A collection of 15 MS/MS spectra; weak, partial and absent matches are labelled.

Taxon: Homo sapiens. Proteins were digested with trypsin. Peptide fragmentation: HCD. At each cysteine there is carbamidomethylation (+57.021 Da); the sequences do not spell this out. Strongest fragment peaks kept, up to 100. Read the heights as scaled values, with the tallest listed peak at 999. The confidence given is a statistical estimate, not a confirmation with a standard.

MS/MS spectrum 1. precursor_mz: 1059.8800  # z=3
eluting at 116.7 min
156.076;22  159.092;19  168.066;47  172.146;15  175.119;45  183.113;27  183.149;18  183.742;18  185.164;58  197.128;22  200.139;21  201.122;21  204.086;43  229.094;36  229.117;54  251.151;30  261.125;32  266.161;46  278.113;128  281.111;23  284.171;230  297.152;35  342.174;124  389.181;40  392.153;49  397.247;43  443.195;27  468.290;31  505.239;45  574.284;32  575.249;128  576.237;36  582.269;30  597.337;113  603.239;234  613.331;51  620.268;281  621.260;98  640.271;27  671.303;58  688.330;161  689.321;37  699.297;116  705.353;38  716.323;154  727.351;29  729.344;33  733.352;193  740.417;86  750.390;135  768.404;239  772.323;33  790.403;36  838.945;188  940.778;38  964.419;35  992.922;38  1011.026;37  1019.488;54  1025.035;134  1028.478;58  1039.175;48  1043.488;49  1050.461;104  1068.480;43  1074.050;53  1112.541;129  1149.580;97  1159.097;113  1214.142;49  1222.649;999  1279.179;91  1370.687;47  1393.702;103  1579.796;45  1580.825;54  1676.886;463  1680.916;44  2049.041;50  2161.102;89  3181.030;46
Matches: {"LDYNNIPTVVFSHPPIGTVGLTEDEAIHK as its M+1 isotope": "fairly confident, 90%"}
Labelled peaks: a2 at 201.122; internal NN at 229.094; b2 at 229.117; internal IH at 251.151; y2-H2O at 266.161; internal YN at 278.113; y2 at 284.171; internal NNI at 342.174; internal YNN at 392.153; internal PTVV at 397.247; y4 at 468.290; internal YNNI at 505.239; y5 at 597.337; b5-NH3 at 603.239; b5 at 620.268; a6 at 705.353; b6-NH3 at 716.323; b6 at 733.352; b14-H2O 2+ at 790.403; y16 2+ at 838.945; y20 2+ at 1074.050; y10 at 1112.541; y23-NH3 2+ at 1214.142; y23 2+ at 1222.649; y24 2+ at 1279.179; b14-H2O at 1579.796; y16 at 1676.886

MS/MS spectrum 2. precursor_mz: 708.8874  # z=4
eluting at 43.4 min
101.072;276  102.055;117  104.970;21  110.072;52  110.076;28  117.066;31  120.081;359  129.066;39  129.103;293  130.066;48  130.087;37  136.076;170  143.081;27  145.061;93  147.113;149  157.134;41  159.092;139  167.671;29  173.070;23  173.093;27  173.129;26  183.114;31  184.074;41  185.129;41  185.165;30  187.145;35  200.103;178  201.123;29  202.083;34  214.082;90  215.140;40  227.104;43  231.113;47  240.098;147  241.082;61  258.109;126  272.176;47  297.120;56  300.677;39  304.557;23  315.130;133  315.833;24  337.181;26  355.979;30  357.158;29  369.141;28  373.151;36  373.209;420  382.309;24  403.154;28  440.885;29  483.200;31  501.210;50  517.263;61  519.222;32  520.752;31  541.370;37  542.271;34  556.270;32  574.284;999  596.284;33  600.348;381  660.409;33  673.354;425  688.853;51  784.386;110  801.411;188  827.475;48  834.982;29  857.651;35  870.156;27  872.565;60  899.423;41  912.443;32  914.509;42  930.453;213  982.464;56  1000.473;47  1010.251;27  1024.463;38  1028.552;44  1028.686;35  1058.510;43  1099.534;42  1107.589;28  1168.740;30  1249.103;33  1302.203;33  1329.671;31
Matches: {"GSSTWLTAFVLKVLSLAQEQVGGSPEK": "fairly confident, 90%"}
Labelled peaks: Imm-Q at 101.072; Imm-E at 102.055; a2 at 117.066; Imm-F at 120.081; y1-H2O at 129.103; y1-NH3 at 130.087; b2 at 145.061; y1 at 147.113; internal LA-CO at 157.134; Imm-W at 159.092; internal TA at 173.093; internal LS-CO at 173.129; internal LS-H2O at 183.114; internal GGS-H2O at 184.074; internal LA at 185.129; internal LT-CO at 187.145; internal AQ at 200.103; internal LS at 201.123; internal GGS at 202.083; b3-H2O at 214.082; internal LT at 215.140; internal PE at 227.104; internal QE-H2O at 240.098; internal QE at 258.109; b4-H2O at 315.130; y7 2+ at 337.181; y3 at 373.209; b5-H2O at 501.210; y5 at 517.263; b5 at 519.222; y10-H2O 2+ at 520.752; y6-H2O at 556.270; y6 at 574.284; y7 at 673.354; y8-NH3 at 784.386; y8 at 801.411; y9-H2O at 912.443; y9 at 930.453; y10 at 1058.510; y13 at 1329.671

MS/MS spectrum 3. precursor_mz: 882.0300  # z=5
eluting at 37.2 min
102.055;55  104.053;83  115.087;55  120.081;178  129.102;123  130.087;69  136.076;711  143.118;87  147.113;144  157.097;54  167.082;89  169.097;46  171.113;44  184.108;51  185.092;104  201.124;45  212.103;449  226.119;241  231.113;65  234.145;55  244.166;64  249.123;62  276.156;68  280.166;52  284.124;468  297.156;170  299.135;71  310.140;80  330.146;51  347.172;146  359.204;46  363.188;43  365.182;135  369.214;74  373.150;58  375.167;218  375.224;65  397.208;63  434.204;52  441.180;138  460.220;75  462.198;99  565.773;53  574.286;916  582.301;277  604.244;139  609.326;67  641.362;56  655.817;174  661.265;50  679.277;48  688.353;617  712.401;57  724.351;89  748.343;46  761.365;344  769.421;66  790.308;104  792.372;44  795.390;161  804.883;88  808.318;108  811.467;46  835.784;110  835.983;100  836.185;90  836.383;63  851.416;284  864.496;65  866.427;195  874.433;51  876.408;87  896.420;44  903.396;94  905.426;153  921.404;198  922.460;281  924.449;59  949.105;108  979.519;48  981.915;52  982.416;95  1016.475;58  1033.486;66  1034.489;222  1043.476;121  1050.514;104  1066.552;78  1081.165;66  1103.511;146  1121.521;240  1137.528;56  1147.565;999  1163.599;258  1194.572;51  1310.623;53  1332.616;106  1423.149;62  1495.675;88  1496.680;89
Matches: {"(ac)-WCIVLFSLLAWVYAEPTMYGEILSPNYPQAYPSEVEK": "fairly confident, 90%"}
Labelled peaks: Imm-E at 102.055; Imm-M at 104.053; Imm-F at 120.081; y1-H2O at 129.102; y1-NH3 at 130.087; Imm-Y at 136.076; y1 at 147.113; y2 at 276.156; internal PQA at 297.156; internal SPN at 299.135; internal PNY at 375.167; y3 at 375.224; internal YPQA at 460.220; internal SPNY at 462.198; y10-NH3 2+ at 565.773; y10 2+ at 574.286; y11 2+ at 655.817; internal PTMYGE at 679.277; y6 at 688.353; y13 2+ at 761.365; y14 2+ at 804.883; y7 at 851.416; y8-NH3 at 905.426; y8 at 922.460; y9-NH3 at 1033.486; y9 at 1050.514; y10 at 1147.565; y11 at 1310.623

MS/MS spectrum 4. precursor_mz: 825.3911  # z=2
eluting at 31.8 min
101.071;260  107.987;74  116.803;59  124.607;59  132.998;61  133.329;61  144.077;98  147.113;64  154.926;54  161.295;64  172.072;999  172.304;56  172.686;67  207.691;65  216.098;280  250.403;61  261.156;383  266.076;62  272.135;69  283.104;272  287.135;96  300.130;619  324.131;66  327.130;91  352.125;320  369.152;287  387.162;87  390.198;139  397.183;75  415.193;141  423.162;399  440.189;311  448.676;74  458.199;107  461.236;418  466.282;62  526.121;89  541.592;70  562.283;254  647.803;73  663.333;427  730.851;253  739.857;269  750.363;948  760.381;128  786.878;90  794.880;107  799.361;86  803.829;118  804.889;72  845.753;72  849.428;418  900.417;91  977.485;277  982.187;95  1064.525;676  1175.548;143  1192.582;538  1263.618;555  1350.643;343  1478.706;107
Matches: {"(carb)-QQSAQSQVSTTAENK": "confident, 99%"}
Labelled peaks: Imm-Q at 101.071; a1 at 144.077; y1 at 147.113; b1 at 172.072; internal QS at 216.098; y2 at 261.156; a2 at 272.135; b2-NH3 at 283.104; internal QSA at 287.135; b2 at 300.130; b3-H2O at 369.152; b3 at 387.162; y3 at 390.198; internal QSAQ at 415.193; b4-H2O at 440.189; b4 at 458.199; y4 at 461.236; y5 at 562.283; y6 at 663.333; y14-H2O 2+ at 730.851; y14 2+ at 739.857; y7 at 750.363; y8 at 849.428; b8 at 900.417; y9 at 977.485; y10 at 1064.525; y11-NH3 at 1175.548; y11 at 1192.582; y12 at 1263.618; y13 at 1350.643; y14 at 1478.706

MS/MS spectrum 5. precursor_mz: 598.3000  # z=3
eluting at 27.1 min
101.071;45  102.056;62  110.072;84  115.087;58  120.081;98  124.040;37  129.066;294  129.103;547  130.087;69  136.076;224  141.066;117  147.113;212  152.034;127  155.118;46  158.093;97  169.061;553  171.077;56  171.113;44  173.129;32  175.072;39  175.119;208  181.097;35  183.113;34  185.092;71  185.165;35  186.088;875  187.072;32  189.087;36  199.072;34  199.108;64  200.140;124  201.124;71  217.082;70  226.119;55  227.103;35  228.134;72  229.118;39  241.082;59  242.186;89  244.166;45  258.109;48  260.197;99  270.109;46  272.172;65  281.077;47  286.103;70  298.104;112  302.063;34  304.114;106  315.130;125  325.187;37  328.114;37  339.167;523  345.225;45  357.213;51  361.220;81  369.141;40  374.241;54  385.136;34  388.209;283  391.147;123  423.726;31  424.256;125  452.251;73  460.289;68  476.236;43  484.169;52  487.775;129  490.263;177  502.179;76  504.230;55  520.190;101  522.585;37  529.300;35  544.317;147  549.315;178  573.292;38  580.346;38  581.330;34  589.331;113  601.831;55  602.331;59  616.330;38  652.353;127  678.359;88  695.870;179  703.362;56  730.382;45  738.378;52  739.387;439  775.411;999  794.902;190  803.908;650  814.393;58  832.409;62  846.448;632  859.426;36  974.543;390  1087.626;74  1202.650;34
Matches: {"GQESSTDIKAPEGFAVR as its M+1 isotope": "fairly confident, 90%"}
Labelled peaks: Imm-Q at 101.071; Imm-E at 102.056; Imm-F at 120.081; a2 at 158.093; b2-NH3 at 169.061; internal ST-H2O at 171.077; internal AV at 171.113; internal SS at 175.072; y1 at 175.119; b2 at 186.088; internal EG at 187.072; internal ST at 189.087; internal ES-H2O at 199.072; internal PE-CO at 199.108; internal KA at 200.140; internal DI-CO at 201.124; internal ES at 217.082; internal PE at 227.103; internal DI at 229.118; internal IK at 242.186; internal QE at 258.109; internal ESS-H2O at 286.103; b3-NH3 at 298.104; internal ESS at 304.114; b3 at 315.130; y3 at 345.225; internal DIK at 357.213; b4-NH3 at 385.136; y7 2+ at 388.209; internal SSTD at 391.147; y8 2+ at 423.726; y9 2+ at 487.775; y10 2+ at 544.317; y5 at 549.315; y11 2+ at 601.831; y11 2+ isotope at 602.331; y12 2+ at 652.353; y6 at 678.359; y13 2+ at 695.870; y14-H2O 2+ at 730.382; y14 2+ at 739.387; y7 at 775.411; y15-H2O 2+ at 794.902; y15 2+ at 803.908; y8 at 846.448; y16-NH3 2+ at 859.426; y9 at 974.543; y10 at 1087.626; y11 at 1202.650

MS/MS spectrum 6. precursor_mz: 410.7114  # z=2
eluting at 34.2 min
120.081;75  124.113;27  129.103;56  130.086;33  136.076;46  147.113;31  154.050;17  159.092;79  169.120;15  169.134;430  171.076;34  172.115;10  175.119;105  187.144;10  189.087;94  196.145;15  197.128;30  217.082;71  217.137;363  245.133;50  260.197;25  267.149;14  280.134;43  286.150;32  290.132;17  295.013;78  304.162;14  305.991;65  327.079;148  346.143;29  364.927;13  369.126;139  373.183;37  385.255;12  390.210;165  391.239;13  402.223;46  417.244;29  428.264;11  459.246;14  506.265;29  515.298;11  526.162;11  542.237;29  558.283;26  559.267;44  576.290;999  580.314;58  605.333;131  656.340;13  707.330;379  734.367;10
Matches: {"IMWSQR": "leaning, 75%", "LMWSQR": "doubtful, 20%"}
The sequence fits with Ile and with Leu.
Labelled peaks, taking the likeliest candidate: Imm-W at 159.092; y1 at 175.119; a2 at 217.137; b2 at 245.133; y4-NH3 2+ at 280.134; y2-NH3 at 286.150; y3-NH3 at 373.183; y3 at 390.210; y4-H2O at 558.283; y4-NH3 at 559.267; y4 at 576.290; y5 at 707.330

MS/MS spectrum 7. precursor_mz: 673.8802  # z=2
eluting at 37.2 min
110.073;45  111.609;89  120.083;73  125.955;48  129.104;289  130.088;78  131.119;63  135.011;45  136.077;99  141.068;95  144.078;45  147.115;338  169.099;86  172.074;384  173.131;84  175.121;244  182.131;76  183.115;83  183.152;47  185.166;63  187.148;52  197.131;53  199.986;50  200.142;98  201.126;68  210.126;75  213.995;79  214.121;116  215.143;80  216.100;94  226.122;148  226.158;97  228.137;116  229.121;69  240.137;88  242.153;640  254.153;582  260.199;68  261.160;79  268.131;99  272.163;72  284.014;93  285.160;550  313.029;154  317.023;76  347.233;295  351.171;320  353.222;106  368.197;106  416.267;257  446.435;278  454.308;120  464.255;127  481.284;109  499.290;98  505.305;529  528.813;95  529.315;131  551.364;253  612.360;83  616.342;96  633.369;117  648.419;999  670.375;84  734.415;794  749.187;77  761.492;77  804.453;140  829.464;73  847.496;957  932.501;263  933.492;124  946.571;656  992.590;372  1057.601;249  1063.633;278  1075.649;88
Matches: {"GTIQVITQGTSLK as its M+1 isotope": "fairly confident, 90%"}
Labelled peaks: y1-H2O at 129.104; y1-NH3 at 130.088; b2-H2O at 141.068; y1 at 147.115; b3-H2O at 254.153; y2 at 260.199; b3 at 272.163; y3 at 347.233; internal IQVI at 454.308; b5-H2O at 481.284; b5 at 499.290; y5 at 505.305; y10-H2O 2+ at 528.813; y10-H2O 2+ isotope at 529.315; y6-NH3 at 616.342; y6 at 633.369; y7 at 734.415; y8 at 847.496; y9 at 946.571; y10-NH3 at 1057.601

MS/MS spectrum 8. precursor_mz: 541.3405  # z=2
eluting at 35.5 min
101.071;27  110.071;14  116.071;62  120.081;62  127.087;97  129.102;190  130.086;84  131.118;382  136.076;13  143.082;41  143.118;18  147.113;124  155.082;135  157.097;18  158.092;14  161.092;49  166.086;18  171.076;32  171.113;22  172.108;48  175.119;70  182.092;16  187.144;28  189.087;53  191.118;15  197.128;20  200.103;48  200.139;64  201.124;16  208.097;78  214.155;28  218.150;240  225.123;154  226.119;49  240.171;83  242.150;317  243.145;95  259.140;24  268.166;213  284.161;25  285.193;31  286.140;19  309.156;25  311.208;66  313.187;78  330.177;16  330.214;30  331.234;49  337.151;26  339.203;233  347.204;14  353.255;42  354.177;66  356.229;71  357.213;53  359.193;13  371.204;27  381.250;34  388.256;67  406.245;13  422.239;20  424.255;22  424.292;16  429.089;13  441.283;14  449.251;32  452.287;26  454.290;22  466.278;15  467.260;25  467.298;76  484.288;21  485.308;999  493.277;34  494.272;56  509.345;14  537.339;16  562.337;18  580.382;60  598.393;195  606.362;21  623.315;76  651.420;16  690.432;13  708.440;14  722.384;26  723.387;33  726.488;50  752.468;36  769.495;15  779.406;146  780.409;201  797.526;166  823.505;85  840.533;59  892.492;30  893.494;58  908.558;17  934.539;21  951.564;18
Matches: {"IQAK(carb)LPGIAK": "fairly confident, 90%", "(carb)-IQAKLPGIAK": "doubtful, 5%"}
Positional isomers that this scan does not fully resolve.
Labelled peaks, taking the likeliest candidate: Imm-Q at 101.071; internal PG-CO at 127.087; y1-H2O at 129.102; y1-NH3 at 130.086; internal GI-CO at 143.118; y1 at 147.113; internal PG at 155.082; internal GI at 171.113; internal QA-CO at 172.108; internal QA at 200.103; y2-H2O at 200.139; y2-NH3 at 201.124; a2 at 214.155; y2 at 218.150; b2-NH3 at 225.123; b2 at 242.150; internal AK(carb) at 243.145; internal LPG at 268.166; a3 at 285.193; b3 at 313.187; y3 at 331.234; b6-NH3 2+ at 339.203; internal AK(carb)L at 356.229; internal QAK(carb) at 371.204; internal LPGI at 381.250; y4 at 388.256; b8-NH3 2+ at 424.255; b4-H2O at 466.278; b4-NH3 at 467.260; b4 at 484.288; y5 at 485.308; y6 at 598.393; y7-NH3 at 752.468; y7 at 769.495; y8-NH3 at 823.505; y8 at 840.533; y9-NH3 at 951.564

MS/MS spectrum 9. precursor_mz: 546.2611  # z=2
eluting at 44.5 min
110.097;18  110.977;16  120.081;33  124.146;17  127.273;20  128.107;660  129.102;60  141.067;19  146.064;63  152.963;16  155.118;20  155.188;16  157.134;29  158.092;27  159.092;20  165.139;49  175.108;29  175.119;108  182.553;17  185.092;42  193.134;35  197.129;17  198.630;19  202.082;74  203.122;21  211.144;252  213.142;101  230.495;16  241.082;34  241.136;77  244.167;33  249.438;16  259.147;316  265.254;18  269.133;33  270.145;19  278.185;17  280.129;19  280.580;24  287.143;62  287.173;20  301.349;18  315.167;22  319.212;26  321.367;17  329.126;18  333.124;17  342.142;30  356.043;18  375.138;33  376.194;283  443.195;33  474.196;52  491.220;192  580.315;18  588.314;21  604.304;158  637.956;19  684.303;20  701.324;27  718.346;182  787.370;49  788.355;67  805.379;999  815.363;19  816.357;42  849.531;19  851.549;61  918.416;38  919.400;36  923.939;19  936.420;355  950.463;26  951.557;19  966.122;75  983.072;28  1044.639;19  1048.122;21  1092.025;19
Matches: {"(ac)-LMSNLDSNR": "confident, 99%"}
Labelled peaks: a1 at 128.107; y1-NH3 at 158.092; y1 at 175.119; internal SN at 202.082; a2 at 259.147; b2-H2O at 269.133; b2 at 287.143; internal SNL at 315.167; internal MSN at 333.124; y3 at 376.194; y4-NH3 at 474.196; y4 at 491.220; y5 at 604.304; y6-NH3 at 701.324; y6 at 718.346; y7-H2O at 787.370; y7-NH3 at 788.355; y7 at 805.379; y8-H2O at 918.416; y8-NH3 at 919.400; y8 at 936.420

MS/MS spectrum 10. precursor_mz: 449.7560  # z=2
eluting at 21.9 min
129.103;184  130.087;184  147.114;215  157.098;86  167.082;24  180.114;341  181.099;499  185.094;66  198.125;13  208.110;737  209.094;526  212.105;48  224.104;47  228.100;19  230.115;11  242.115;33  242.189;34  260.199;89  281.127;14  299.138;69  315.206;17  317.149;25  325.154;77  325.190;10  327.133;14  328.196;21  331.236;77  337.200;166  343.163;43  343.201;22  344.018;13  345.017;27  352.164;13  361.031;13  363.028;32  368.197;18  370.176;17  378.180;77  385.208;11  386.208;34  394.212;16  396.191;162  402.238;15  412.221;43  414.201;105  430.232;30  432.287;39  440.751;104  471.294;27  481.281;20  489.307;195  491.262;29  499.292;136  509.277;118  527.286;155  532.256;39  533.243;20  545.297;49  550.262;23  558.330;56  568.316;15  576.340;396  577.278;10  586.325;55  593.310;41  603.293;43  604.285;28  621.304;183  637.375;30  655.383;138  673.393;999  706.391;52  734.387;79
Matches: {"QPPSGTALK": "confident, 99%"}
Labelled peaks: y1-H2O at 129.103; y1-NH3 at 130.087; y1 at 147.114; internal PS-CO at 157.098; internal PS-H2O at 167.082; internal PS at 185.094; a2 at 198.125; b2-H2O at 208.110; b2-NH3 at 209.094; internal GTA-H2O at 212.105; internal PSG-H2O at 224.104; internal GTA at 230.115; internal PSG at 242.115; y2-H2O at 242.189; y2 at 260.199; internal SGTA at 317.149; y7-H2O 2+ at 328.196; y3 at 331.236; y7 2+ at 337.200; internal PSGT at 343.163; internal GTAL at 343.201; internal PSGTA at 414.201; y4 at 432.287; precursor-H2O 2+ at 440.751; y5-H2O at 471.294; y5 at 489.307; internal PSGTAL at 527.286; b6-H2O at 550.262; y6-H2O at 558.330; y6 at 576.340; b7-H2O at 621.304; y7-H2O at 655.383; y7 at 673.393; b8-H2O at 734.387

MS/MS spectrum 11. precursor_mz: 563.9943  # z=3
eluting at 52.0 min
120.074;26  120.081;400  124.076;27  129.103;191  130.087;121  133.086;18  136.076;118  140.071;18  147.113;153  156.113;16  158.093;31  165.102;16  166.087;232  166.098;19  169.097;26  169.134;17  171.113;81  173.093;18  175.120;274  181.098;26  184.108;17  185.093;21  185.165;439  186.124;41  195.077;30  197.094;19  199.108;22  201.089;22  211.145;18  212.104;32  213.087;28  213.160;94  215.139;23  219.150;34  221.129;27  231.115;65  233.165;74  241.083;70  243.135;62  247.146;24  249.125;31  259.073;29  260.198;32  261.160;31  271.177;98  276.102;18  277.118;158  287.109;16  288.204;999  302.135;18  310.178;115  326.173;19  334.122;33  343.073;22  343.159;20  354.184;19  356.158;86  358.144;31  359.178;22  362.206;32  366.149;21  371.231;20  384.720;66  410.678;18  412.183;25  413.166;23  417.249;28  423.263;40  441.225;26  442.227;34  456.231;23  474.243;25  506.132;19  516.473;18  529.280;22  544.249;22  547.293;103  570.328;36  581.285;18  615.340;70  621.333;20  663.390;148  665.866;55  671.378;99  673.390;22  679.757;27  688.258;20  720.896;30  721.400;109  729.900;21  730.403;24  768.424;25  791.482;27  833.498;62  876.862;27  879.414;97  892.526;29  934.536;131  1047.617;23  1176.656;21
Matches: {"(carb)-LVQTAELTKVFEIR": "fairly confident, 90%"}
Labelled peaks: Imm-F at 120.081; a1 at 129.103; y1-NH3 at 158.093; y1 at 175.120; y2-NH3 at 271.177; y2 at 288.204; internal TAE at 302.135; y3 at 417.249; y4-NH3 at 547.293; y5 at 663.390; y6 at 791.482; y7 at 892.526

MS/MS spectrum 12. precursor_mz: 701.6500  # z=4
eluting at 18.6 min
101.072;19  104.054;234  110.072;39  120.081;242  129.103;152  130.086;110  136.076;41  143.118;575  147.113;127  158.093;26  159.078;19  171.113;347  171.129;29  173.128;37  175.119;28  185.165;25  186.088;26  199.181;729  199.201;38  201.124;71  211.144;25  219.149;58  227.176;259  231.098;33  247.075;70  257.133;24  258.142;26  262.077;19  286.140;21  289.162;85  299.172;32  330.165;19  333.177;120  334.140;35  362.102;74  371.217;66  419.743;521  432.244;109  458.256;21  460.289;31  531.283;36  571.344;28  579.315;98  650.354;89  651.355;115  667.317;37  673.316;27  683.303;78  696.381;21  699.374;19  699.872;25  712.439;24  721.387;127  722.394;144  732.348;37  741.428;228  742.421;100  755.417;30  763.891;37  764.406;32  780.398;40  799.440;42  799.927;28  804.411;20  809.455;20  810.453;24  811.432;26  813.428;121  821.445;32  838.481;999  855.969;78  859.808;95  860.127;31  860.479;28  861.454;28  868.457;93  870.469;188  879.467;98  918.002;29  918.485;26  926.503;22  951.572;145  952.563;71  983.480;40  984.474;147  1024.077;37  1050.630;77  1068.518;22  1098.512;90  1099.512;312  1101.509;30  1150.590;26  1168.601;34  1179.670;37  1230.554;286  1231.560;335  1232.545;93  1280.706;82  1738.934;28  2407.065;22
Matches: {"LLSGGNTLHLVSTTKTEVIPPLIENR as its M+1 isotope": "fairly confident, 90%"}
Labelled peaks: Imm-H at 110.072; y1-NH3 at 158.093; y1 at 175.119; a2 at 199.181; b2 at 227.176; y2 at 289.162; internal TEV at 330.165; y6 2+ at 371.217; y7 2+ at 419.743; internal TTKT at 432.244; y4 at 531.283; y6 at 741.428; y7-NH3 at 821.445; y7 at 838.481; b17-NH3 2+ at 868.457; b18-NH3 2+ at 918.002; b18 2+ at 926.503; y8 at 951.572; y18 2+ at 1024.077; y9 at 1050.630; y10 at 1179.670; y11 at 1280.706

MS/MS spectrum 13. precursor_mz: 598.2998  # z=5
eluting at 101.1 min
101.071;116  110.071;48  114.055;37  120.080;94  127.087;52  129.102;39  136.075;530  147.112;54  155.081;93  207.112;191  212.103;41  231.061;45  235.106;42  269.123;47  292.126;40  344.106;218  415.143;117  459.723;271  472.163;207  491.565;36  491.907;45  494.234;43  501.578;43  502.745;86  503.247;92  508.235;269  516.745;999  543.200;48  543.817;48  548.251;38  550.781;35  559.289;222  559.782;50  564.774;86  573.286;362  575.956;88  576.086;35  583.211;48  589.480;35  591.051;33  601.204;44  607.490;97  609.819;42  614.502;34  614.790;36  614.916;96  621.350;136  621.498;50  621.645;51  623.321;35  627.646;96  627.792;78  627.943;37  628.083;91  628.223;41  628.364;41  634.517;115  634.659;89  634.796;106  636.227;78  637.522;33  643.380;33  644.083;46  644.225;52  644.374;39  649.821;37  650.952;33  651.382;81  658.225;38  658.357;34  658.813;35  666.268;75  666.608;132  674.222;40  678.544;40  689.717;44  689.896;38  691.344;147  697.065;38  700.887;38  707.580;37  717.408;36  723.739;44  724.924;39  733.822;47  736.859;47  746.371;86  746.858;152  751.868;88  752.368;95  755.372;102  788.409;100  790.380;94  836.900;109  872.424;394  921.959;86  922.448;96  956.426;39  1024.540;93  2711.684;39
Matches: {"PAQNHLEQNLVAYQYGHHVYYTTIK": "confident, 99%"}
Labelled peaks: Imm-Q at 101.071; Imm-H at 110.071; y1-H2O at 129.102; Imm-Y at 136.075; y1 at 147.112; internal AY-CO at 207.112; internal AY at 235.106; internal YQ at 292.126; b8 2+ at 459.723; internal NHLE at 494.234; b9-NH3 2+ at 508.235; b9 2+ at 516.745; b5 at 548.251; b10-NH3 2+ at 564.774; b10 2+ at 573.286; y10 2+ at 609.819; b12-NH3 2+ at 649.821; y11 2+ at 691.344; y12-H2O 2+ at 746.371; y12-NH3 2+ at 746.858; y12 2+ at 755.372; y6 at 788.409; b7 at 790.380; y13 2+ at 836.900; y14 2+ at 872.424; y15 2+ at 921.959; y8 at 1024.540

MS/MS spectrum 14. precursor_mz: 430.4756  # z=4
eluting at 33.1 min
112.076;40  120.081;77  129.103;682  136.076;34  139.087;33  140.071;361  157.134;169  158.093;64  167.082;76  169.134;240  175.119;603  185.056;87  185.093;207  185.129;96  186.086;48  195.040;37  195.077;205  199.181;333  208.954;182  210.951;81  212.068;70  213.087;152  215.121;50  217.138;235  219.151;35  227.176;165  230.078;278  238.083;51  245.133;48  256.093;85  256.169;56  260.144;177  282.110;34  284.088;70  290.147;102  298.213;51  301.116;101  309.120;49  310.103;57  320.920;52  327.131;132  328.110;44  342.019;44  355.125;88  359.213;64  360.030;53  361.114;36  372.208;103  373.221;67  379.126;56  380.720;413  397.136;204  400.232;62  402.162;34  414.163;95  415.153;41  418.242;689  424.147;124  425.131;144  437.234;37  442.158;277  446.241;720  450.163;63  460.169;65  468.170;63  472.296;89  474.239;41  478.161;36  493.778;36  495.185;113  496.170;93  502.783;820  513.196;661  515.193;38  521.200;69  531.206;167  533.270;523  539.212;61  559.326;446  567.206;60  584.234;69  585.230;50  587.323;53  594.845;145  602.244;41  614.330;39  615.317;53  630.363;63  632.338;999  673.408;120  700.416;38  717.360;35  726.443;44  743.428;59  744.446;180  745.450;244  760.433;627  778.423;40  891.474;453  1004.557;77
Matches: {"ETDNAAIIMKVDKDR": "confident, 99%"}
Labelled peaks: internal AI-CO at 157.134; y1-NH3 at 158.093; y1 at 175.119; internal AI at 185.129; internal NA at 186.086; internal II-CO at 199.181; b2-H2O at 213.087; internal IM-CO at 217.138; internal II at 227.176; internal DN at 230.078; internal IM at 245.133; internal AAI at 256.169; internal MK at 260.144; y2 at 290.147; internal AII at 298.213; internal DNA at 301.116; internal MKV at 359.213; y6-NH3 2+ at 372.208; y9 3+ at 373.221; y6 2+ at 380.720; y3-H2O at 400.232; internal TDNA at 402.162; y3 at 418.242; y7-H2O 2+ at 437.234; b4-H2O at 442.158; y7 2+ at 446.241; b4 at 460.169; internal IMKV at 472.296; internal MKVD at 474.239; y8-H2O 2+ at 493.778; y8 2+ at 502.783; b5-H2O at 513.196; b5 at 531.206; y4 at 533.270; y9 2+ at 559.326; b6-H2O at 584.234; y10 2+ at 594.845; b6 at 602.244; y5-H2O at 614.330; y5-NH3 at 615.317; y11 2+ at 630.363; y5 at 632.338; y6 at 760.433; y7 at 891.474; y8 at 1004.557

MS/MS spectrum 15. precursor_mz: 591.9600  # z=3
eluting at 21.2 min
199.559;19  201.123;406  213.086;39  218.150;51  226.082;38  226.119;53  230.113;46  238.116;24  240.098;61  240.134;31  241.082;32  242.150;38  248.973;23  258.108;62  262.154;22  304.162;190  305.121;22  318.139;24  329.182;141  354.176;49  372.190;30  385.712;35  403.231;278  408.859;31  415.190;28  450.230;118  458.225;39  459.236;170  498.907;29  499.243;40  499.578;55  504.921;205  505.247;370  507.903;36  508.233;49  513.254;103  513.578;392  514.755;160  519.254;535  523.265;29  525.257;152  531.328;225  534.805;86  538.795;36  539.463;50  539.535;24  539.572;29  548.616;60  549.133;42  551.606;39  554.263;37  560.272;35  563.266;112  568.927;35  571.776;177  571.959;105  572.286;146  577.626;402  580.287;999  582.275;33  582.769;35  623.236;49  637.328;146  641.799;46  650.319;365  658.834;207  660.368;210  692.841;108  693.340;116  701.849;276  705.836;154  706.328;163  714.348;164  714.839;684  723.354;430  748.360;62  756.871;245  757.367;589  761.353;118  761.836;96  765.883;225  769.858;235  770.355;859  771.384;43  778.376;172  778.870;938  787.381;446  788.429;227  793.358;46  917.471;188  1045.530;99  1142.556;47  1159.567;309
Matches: {"SLQER(cit)NQEQEKVER": "confident, 98%"}
Labelled peaks: b2 at 201.123; internal QE-CO at 230.113; internal QE-H2O at 240.098; internal LQ at 242.150; internal QE at 258.108; y2 at 304.162; b3 at 329.182; y6-H2O 2+ at 385.712; y3 at 403.231; y7-H2O 2+ at 450.230; b4 at 458.225; y7 2+ at 459.236; y8-NH3 2+ at 514.755; y8 2+ at 523.265; y12 3+ at 525.257; y4 at 531.328; y9-NH3 2+ at 571.776; y9 2+ at 580.287; y10-NH3 2+ at 650.319; y10 2+ at 658.834; y5 at 660.368; y11-H2O 2+ at 714.348; y11-NH3 2+ at 714.839; y11 2+ at 723.354; y12-H2O 2+ at 778.376; y12-NH3 2+ at 778.870; y12 2+ at 787.381; y6 at 788.429; y7 at 917.471; y8 at 1045.530; y9-NH3 at 1142.556; y9 at 1159.567